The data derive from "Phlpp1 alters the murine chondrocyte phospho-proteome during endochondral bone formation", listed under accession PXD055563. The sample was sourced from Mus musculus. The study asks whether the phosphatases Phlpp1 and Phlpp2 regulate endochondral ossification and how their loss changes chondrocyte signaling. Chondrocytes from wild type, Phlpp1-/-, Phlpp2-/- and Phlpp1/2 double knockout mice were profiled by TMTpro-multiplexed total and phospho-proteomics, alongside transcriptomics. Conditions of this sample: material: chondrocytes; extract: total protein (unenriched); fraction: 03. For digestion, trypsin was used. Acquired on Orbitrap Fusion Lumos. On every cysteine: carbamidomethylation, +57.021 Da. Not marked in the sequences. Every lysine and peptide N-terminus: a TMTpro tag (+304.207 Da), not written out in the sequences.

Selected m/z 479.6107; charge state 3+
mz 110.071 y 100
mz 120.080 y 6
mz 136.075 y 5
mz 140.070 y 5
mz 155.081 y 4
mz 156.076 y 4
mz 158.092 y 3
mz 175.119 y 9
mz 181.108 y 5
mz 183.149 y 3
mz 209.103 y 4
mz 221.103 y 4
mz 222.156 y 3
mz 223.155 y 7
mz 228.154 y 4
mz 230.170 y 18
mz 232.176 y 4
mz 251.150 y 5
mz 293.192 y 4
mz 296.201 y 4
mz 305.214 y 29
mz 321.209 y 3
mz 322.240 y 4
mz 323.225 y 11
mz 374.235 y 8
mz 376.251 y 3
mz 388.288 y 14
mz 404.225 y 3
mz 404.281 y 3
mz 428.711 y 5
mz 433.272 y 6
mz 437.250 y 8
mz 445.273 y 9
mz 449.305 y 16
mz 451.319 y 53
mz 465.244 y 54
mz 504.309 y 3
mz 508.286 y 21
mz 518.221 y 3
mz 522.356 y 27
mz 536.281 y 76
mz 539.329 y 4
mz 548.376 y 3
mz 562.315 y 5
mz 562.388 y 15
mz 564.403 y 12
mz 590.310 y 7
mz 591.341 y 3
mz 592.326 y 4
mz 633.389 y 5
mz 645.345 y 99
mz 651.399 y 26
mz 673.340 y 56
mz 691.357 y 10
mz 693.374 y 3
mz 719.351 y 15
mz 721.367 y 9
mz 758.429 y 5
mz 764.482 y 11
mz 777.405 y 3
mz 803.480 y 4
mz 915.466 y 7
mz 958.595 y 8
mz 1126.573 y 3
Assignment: CAHIEAK
How sure: 99%
PTMs: only the fixed ones
Chemical formula: C50[13C]14H107N13[15N]4O17S
Calculated mass: 1435.8103 Da
Share of listed intensity explained: 68%
Backbone bonds with an ion: 6 of 6
Source protein: Nucleosome assembly protein 1-like 4 (Nap1l4, Q78ZA7)
Organism: Mus musculus
Order not shown by the fragments: none
What each peak is: H immonium = 110.071, int(AH-CO) = 181.108, int(AH) = 209.103, int(HI-CO) = 223.155, int(HI) = 251.150, cleaved tag = 305.214, y4-NH3^2 = 374.235, a1 = 437.250, y1 = 451.319, b1 = 465.244, a2 = 508.286, y2 = 522.356, b2 = 536.281, y3-H2O = 633.389, a3 = 645.345, y3 = 651.399, b3 = 673.340, y4 = 764.482, b5 = 915.466